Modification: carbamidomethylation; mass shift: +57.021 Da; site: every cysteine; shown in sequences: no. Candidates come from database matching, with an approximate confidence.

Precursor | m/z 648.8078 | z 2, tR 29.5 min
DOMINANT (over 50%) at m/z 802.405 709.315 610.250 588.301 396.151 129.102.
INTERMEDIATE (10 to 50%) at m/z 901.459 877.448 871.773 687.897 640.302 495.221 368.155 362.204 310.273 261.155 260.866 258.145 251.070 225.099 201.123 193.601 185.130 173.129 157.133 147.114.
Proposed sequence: (ac)-TDHVDVPETNK
How sure: firm
PTMs: acetylation on the N-terminus; Intensity explained: 73%; Bond coverage: 7 of 10; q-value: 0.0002; Order taken from the database: T1-H3, P7-E8
Explained peaks:
  147.114 y1
  261.155 y2
  362.204 y3
  588.301 y5
  802.405 y7
  901.459 y8
  396.151 b3
  495.221 b4
  610.250 b5
  709.315 b6
  129.102 y1-H2O
  368.155 a3
  640.302 precursor-NH3++

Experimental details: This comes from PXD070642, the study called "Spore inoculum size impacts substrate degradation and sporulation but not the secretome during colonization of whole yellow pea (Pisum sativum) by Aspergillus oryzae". Species listed for the study: Lathyrus oleraceus and Aspergillus oryzae RIB40. The study asks how spore inoculum size affects solid-state fermentation of whole yellow pea by Aspergillus oryzae, grown for 7 days. Aqueous extracts of colonized peas from different inoculum sizes were compared by secretome proteomics, alongside enzyme assays, colonization, biomass loss and sporulation. Recorded for this sample: material: aqueous extract of colonized pea; time: 7 days; medium: whole yellow pea (solid-state fermentation). The peptides come from proteins digested with trypsin. Spectrometer: Orbitrap Exploris 480.